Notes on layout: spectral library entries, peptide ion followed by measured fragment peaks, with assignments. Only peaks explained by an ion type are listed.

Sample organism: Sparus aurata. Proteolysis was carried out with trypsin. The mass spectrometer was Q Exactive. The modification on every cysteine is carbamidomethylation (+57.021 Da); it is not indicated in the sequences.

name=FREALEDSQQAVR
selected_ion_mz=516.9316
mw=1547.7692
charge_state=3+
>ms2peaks
175.118 [100] (y1); 473.280 [71] (y4); 120.080 [64] (imm(F));
617.337 [53] (b5); 345.222 [48] (y3); 504.253 [39] (b4);
861.404 [38] (b7); 746.382 [30] (b6); 601.339 [23] (y5);
803.393 [22] (y7); 274.185 [21] (y2); 584.311 [20] (y5-NH3)
Match probability: 0.99